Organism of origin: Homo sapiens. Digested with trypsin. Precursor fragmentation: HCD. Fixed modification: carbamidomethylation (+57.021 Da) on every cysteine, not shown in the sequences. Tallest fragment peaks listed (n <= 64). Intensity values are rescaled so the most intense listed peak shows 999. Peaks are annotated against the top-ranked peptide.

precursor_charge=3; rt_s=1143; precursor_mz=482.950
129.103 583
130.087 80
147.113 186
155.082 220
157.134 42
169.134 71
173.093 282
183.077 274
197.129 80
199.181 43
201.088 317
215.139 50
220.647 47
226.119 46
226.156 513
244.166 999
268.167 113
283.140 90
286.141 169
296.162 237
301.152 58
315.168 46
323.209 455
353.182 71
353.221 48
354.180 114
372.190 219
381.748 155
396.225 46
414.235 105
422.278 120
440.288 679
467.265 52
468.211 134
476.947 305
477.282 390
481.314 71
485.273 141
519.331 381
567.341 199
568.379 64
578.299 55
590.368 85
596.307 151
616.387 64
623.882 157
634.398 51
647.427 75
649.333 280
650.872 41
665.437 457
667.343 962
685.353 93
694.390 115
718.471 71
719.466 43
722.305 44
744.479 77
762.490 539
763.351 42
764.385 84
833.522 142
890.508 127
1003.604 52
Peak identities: 147.113 y1 +K, 244.166 y2 +P, 440.288 y4 +PV, 220.647 y4 2+, 568.379 y5 +K, 665.437 y6 +P, 762.490 y7 +P, 381.748 y7 2+, 833.522 y8 +A, 481.314 y9 2+ +K, 567.341 y11 2+ +GD, 623.882 y12 2+ +L, 201.088 b2 +EA, 685.353 b7, 650.872 b13 2+, 129.103 y1-H2O, 130.087 y1-NH3, 226.156 y2-H2O, 422.278 y4-H2O, 183.077 b2-H2O, 296.162 b3-H2O, 353.182 b4-H2O, 468.211 b5-H2O, 596.307 b6-H2O, 667.343 b7-H2O, 173.093 a2, 476.947 precursor-H2O 3+, 169.134 PV-CO internal, 197.129 PV internal, 286.141 LGD internal, 301.152 GDK internal, 315.168 DKA internal, 323.209 PPK internal, 372.190 GDKA internal, 414.235 LGDK internal, 519.331 PPKPV internal, 616.387 PPKPVP internal, 477.282 precursor-H2O 3+ isotope
Likeliest peptide: EALGDKAPPKPVPK (high)
Calculated monoisotopic mass: 1445.8242 Da | Backbone bonds with an ion: 10 of 13 | Protein: Ribosome production factor 1 (RPF1, Q9H9Y2) | Residues: 90-103